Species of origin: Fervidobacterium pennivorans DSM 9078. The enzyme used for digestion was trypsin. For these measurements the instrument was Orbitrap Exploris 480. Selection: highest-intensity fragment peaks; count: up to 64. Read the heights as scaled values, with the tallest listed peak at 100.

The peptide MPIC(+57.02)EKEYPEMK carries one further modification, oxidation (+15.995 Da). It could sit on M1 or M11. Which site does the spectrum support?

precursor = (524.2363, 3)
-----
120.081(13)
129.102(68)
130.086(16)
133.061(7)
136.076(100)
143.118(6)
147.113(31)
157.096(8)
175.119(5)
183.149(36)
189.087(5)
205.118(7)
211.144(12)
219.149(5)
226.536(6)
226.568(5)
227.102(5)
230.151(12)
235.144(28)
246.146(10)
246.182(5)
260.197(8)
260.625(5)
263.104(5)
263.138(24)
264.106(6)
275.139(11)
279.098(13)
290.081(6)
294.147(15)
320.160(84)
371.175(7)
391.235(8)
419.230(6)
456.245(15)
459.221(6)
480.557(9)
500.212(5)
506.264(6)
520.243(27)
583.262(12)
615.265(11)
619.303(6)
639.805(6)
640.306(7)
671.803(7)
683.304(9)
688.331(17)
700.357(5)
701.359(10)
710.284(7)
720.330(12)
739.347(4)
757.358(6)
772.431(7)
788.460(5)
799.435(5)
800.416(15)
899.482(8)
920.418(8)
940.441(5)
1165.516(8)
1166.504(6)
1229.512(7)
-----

M11 carries the modification: MPIC(+57.02)EKEYPEM(+15.99)K. For y2 at 294.147, y4 at 520.243 and y11^2 at 720.330, M11 gives a match and placement on M1 gives none.

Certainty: 0.99
Peak assignments:
129.102,y1-H2O
130.086,y1-NH3
136.076,imm(Y)
147.113,y1
230.151,y2-CH4SO
260.625,y4^2
294.147,y2
371.175,b6-H2O^2
456.245,y4-CH4SO
480.557,y11^3
500.212,internal PIC(+57.02)E
520.243,y4
583.262,y9-CH4SO^2
615.265,y9^2
619.303,y5-CH4SO
639.805,y10-CH4SO^2
640.306,y10-CH4SO^2 iso1
671.803,y10^2
683.304,y5
688.331,y11-CH4SO^2
720.330,y11^2
757.358,internal PIC(+57.02)EKE
940.441,y7
1165.516,y9-CH4SO
1229.512,y9